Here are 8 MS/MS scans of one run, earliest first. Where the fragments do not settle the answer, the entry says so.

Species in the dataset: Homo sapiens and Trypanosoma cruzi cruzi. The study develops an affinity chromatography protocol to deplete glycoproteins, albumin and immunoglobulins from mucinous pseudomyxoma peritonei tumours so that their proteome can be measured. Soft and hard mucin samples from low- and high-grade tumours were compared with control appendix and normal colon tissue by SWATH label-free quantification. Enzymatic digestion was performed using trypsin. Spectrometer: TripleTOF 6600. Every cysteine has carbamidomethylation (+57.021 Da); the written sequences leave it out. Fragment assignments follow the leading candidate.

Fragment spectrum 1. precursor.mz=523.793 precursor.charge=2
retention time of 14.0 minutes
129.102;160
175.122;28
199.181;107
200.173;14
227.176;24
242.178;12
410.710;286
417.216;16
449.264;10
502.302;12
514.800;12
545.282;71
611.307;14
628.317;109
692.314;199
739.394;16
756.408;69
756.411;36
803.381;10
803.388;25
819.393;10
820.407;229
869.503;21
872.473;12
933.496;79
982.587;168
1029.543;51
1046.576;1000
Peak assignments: y1 +R (175.12); y3 +NQ (417.22); y4 +Q (545.28); y5 +M(+15.99) (692.31); y6 +K (820.41); y6++ (410.71); y7 +L (933.50); b2 +LL (227.18); b4 +KM(+15.99) (502.30); b7 +QNQ (872.47); y5-CH4SO (628.32); y6-CH4SO (756.41); y6-NH3 (803.38); y7-CH4SO (869.50); a2 (199.18); precursor (1046.58)
Plausible peptides:
1) LLKM(+15.99)QNQR	99%
Explained intensity: 80%
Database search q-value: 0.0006
Source protein: Ferritin light chain (FTL, P02792)

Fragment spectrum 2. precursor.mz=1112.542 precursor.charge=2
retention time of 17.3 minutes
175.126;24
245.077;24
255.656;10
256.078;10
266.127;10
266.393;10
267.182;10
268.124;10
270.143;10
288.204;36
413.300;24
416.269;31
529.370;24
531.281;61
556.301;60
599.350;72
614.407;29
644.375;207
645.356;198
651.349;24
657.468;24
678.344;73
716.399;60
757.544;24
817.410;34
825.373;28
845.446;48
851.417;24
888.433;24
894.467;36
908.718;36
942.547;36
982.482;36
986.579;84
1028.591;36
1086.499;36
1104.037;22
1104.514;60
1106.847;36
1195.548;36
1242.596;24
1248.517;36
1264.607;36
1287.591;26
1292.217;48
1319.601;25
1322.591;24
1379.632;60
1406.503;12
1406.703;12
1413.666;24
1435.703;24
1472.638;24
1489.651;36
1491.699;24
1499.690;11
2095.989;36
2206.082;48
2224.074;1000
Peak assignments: y2 +IR (288.20); y4 +EN (531.28); y6 +GK (716.40); y7 +E (845.45); y18 (2095.99); b6 (556.30); b11 (1242.60); b12 +H (1379.63); y10-H2O (1264.61); precursor-NH3++ (1104.04); precursor (2224.07)
Plausible peptides:
1) KAAGIDEQENWHEGKENIR	90%
Explained intensity: 45%
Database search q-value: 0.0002
Source protein: Cytosol aminopeptidase (LAP3, P28838)

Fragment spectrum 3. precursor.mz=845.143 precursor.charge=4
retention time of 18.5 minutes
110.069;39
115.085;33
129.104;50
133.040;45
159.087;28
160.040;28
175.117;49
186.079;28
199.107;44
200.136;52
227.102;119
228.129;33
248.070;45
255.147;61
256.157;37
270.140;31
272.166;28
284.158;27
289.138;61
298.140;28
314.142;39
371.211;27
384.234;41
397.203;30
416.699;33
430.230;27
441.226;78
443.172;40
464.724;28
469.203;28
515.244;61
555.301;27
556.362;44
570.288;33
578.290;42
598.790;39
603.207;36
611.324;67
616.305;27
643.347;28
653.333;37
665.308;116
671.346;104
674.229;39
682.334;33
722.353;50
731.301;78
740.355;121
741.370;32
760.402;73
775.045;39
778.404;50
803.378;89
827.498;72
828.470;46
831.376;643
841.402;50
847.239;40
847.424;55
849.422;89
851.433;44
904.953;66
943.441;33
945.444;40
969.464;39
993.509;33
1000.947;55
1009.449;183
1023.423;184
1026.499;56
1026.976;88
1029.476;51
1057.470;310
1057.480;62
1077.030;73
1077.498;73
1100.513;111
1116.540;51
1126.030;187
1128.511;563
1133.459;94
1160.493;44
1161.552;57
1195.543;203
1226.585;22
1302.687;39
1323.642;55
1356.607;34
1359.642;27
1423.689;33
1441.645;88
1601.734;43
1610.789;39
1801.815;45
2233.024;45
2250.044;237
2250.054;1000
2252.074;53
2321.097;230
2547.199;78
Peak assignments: y1 +R (175.12); y3 +HE (441.23); y4 +H (578.29); y5 +S (665.31); y6 +L (778.40); y7 +A (849.42); y8 +C (1009.45); y9 +W (1195.54); y10 +K (1323.64); y16++ (1026.50); y18 +PT (2250.05); y19 +A (2321.10); y21 +PE (2547.20); b3 +NLR (384.23); b6 +EGT (671.35); b7 +C (831.38); b8++ +P (464.72); b9 +E (1057.47); b10 +A (1128.51); b13 +PTD (1441.65); y7-NH3++ (416.70); y18-NH3 (2233.02); y18-H2O++ (1116.54); b6-H2O (653.33); a2 (200.14); a7 (803.38); a9 (1029.48); a10 (1100.51); internal PT (199.11); internal PE (227.10); internal PEA (298.14); internal PTDEC (603.21); internal PTDECK (731.30); Imm-H (110.07)
Plausible peptides:
1) NLREGTCPEAPTDECKPVKWCALSHHER	99%
Explained intensity: 58%
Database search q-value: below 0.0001
Source protein: Serotransferrin (TF, P02787)

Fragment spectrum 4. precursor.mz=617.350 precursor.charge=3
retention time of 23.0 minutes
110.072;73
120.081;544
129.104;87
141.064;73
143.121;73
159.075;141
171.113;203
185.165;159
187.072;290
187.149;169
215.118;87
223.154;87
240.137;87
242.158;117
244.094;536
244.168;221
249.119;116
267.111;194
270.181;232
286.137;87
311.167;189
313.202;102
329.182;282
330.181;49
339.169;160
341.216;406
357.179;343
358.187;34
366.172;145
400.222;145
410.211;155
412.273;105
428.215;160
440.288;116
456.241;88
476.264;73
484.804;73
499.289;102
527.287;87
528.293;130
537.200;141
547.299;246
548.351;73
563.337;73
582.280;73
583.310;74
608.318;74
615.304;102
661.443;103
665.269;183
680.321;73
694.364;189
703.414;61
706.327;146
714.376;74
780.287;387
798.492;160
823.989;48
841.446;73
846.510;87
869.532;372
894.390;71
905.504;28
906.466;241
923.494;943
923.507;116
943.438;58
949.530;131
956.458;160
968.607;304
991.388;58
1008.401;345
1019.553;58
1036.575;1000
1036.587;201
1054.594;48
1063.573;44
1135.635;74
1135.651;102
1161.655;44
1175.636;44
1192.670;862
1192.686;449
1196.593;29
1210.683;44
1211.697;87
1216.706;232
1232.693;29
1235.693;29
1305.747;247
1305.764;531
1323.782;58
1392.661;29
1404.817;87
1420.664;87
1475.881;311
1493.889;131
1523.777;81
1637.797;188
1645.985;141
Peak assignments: y10 (1054.59); y12 +VG (1210.68); y13 +I (1323.78); y15 +GI (1493.89); b2 +GL (171.11); b3 +D (286.14); b4 +A (357.18); b6 +GI (527.29); y1-H2O (129.10); y10-H2O (1036.59); y11-H2O++ (547.30); y12-H2O (1192.67); y13-H2O (1305.76); y15-H2O (1475.88); b4-H2O (339.17); a4 (329.18); a6 (499.29); internal DAG (244.09); internal IVG (270.18); Imm-F (120.08)
Plausible peptides:
1) GLDAGIIVGSFSAAIFALK	80%

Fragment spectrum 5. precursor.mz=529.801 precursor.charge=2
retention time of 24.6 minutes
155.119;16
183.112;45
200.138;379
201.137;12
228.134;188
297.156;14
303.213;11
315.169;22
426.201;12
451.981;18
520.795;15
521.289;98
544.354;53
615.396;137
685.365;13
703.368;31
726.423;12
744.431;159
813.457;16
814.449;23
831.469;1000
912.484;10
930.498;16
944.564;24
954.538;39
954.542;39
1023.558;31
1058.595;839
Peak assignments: y2 +RK (303.21); y4 +QL (544.35); y5 +A (615.40); y6 +E (744.43); y7 +S (831.47); y8 +L (944.56); b2 +NL (228.13); b3 +S (315.17); b8 (912.48); y6-H2O (726.42); y7-H2O (813.46); y7-NH3 (814.45); b3-H2O (297.16); b4-H2O (426.20); a2 (200.14); precursor-H2O++ (520.80); precursor-NH3++ (521.29); precursor (1058.60)
Plausible peptides:
1) NLSEAQLRK	99%
Explained intensity: 92%
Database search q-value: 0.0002
Source protein: Calmodulin-like protein 5 (CALML5, Q9NZT1)

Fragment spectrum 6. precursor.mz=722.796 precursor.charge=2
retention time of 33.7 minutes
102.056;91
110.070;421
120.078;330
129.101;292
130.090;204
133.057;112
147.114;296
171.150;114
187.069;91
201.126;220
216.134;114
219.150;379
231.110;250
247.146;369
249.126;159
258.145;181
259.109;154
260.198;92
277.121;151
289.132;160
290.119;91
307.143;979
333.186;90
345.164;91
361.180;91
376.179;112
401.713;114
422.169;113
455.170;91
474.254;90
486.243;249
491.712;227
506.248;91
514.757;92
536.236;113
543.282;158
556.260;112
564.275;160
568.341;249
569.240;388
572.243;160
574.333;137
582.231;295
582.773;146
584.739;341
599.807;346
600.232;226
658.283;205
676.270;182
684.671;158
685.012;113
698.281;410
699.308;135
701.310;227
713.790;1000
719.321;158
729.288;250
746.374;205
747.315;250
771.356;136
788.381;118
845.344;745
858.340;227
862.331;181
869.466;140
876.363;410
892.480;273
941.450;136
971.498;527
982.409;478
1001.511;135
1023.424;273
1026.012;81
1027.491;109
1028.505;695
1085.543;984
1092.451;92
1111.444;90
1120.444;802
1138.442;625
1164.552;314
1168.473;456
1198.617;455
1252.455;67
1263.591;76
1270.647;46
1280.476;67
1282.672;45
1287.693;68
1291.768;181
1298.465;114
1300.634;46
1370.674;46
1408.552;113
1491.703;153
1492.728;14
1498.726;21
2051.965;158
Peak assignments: y1 +K (147.11); y2 +C (307.14); y3 +D (422.17); y4 +F (569.24); y5 +E (698.28); y6 +F (845.34); y7 +H (982.41); y7++ (491.71); y8 +E (1111.44); y9 +G (1168.47); y9++ (584.74); y10++ +F (658.28); b2 +EF (277.12); b5 +GEH (600.23); b6 +F (747.32); b7 +E (876.36); b8 +F (1023.42); b9 +D (1138.44); b10 +C (1298.47); y1-H2O (129.10); y2-H2O (289.13); y2-NH3 (290.12); b2-H2O (259.11); b5-H2O (582.23); b6-H2O (729.29); b7-H2O (858.34); b9-H2O (1120.44); b10-H2O (1280.48); a1 (102.06); a2 (249.13); a5 (572.24); precursor-H2O++ (713.79); internal GE (187.07); Imm-H (110.07); Imm-F (120.08)
Plausible peptides:
1) EFGEHFEFDCK	99%
Explained intensity: 50%
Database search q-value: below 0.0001
Source protein: Mucin-2 (MUC2, Q02817)

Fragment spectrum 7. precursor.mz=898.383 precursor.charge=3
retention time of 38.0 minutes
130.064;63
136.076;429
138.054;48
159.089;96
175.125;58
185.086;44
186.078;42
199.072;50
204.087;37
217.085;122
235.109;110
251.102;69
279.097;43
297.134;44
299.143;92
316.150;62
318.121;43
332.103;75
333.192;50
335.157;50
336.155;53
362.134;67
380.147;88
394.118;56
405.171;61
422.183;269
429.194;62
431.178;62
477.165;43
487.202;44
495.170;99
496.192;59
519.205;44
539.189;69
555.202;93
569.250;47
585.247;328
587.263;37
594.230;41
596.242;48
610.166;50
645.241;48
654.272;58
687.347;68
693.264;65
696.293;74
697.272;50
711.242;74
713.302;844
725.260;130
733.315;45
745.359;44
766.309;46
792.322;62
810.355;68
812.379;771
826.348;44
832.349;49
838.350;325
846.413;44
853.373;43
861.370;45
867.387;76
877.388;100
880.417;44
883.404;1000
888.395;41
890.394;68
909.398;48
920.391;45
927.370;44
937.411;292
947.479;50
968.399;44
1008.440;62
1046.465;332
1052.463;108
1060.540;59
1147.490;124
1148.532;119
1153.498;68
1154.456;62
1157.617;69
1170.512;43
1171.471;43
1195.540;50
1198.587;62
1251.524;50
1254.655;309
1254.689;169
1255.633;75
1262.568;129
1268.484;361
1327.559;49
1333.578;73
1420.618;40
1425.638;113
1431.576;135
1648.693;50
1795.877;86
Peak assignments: y3 +SCR (422.18); y4 +Y (585.25); y5 +Q (713.30); y6 +V (812.38); y7 +A (883.40); y8 +Y (1046.47); y10 +DT (1262.57); y11 +Y (1425.64); b5 (539.19); b6 +W (725.26); b7 +I (838.35); b8 +V (937.41); b9 +D (1052.46); b10 +T (1153.50); b12 +DY (1431.58); y2-NH3 (318.12); b8-NH3 (920.39); b20-NH3++ (1171.47); a6 (697.27); a7 (810.36); internal YA (235.11); internal YS (251.10); internal DY (279.10); internal VDT (316.15); internal TYA (336.16); internal TDY-H2O (362.13); internal TDY (380.15); internal VDTD (431.18); internal DTDY (495.17); Imm-Y (136.08)
Plausible peptides:
1) GNDDHWIVDTDYDTYAVQYSCR	99%
Explained intensity: 57%
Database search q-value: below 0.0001
Source protein: Retinol-binding protein 4 (RBP4, P02753)

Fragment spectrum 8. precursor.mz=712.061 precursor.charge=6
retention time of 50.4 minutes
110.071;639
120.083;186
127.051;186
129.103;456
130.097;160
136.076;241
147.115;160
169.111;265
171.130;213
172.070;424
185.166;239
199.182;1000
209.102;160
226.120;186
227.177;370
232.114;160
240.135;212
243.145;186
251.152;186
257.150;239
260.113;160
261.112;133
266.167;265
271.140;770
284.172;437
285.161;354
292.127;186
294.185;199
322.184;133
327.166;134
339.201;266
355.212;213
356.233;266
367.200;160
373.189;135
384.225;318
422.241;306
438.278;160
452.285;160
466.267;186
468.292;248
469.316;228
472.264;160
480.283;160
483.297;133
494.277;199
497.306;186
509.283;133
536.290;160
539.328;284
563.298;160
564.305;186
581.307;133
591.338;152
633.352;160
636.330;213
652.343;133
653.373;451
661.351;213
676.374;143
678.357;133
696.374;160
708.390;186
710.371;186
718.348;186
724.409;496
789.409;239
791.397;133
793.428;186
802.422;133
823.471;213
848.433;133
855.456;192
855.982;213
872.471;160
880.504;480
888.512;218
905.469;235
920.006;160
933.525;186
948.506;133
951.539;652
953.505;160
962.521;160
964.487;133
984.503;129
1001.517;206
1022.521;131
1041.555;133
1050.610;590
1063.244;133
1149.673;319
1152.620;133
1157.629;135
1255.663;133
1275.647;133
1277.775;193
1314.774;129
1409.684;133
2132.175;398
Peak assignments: y1 +K (147.12); y2 +H (284.17); y3 +A (355.21); y4 +L (468.29); y5 +A (539.33); y6 +N (653.37); y7 +A (724.41); y8 +V (823.47); y9 +G (880.50); y10 +A (951.54); y11 +V (1050.61); y12 +V (1149.67); y13 +K (1277.78); y17++ (855.98); y18++ +Q (920.01); y21 +PPV (2132.18); b2 +LL (227.18); b5 +GNV (497.31); y1-H2O (129.10); b5-NH3 (480.28); a2 (199.18); a5 (469.32); internal GNV (271.14); internal LVC (373.19); internal LGNV (384.23); internal PPVQ (422.24); Imm-H (110.07); Imm-F (120.08); Imm-Y (136.08)
Plausible peptides:
1) LLGNVLVCVLAHHFGKEFTPPVQAAYQKVVAGVANALAHK	90%
Explained intensity: 45%
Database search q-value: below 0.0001
Source protein: Hemoglobin subunit beta (HBB, P68871)